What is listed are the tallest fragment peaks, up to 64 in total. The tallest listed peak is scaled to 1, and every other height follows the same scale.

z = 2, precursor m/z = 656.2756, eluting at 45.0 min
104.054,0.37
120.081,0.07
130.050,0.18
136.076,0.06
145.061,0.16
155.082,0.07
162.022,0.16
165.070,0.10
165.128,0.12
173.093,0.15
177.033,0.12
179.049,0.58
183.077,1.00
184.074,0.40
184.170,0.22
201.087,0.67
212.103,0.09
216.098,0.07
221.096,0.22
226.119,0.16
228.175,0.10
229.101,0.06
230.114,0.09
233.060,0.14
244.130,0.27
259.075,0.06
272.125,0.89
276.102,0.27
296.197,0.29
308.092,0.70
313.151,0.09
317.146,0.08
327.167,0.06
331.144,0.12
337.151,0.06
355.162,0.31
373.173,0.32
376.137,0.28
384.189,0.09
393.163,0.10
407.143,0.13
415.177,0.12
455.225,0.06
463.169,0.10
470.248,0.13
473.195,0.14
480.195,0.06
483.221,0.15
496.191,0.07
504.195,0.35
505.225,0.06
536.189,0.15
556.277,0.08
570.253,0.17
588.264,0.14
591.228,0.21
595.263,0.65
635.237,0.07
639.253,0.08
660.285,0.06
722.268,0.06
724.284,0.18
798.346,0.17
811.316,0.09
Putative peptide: [Acetyl]-SAATQSPMM[Oxidation]QMA
Probability correct: 65%
Also possible: [Acetyl]-SAATQSPM[Oxidation]MQMA (35%)
The doubt is over which residue is modified.
Assignments (best match): 221.096 is y2+, 496.191 is y4+, 724.284 is y6+, 811.316 is y7+, 130.050 is b1+, 201.087 is b2+, 272.125 is b3+, 373.173 is b4+, 588.264 is b6+, 331.144 is y3-H2O+, 660.285 is y6-CH4SO+, 183.077 is b2-H2O+, 355.162 is b4-H2O+, 483.221 is b5-H2O+, 570.253 is b6-H2O+, 798.346 is b8-H2O+, 173.093 is a2+, 244.130 is a3+, 212.103 is int TQ-H2O, 216.098 is int QS, 229.101 is int PM, 230.114 is int TQ, 276.102 is int M[Oxidation]Q, 313.151 is int QSP, 317.146 is int TQS, 376.137 is int PMM[Oxidation], 407.143 is int MM[Oxidation]Q, 463.169 is int SPMM[Oxidation], 504.195 is int PMM[Oxidation]Q, 635.237 is int PMM[Oxidation]QM, 104.054 is immonium M

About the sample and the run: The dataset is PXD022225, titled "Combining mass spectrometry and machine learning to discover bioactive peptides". Material from Mus musculus was analysed. Sample conditions: material: liver; strain: C57BL/KS; genotype: Lepr db/+; health: lean control; time: age 15 weeks. The peptides went into the measurement without being digested by a protease. Dissociation method: HCD.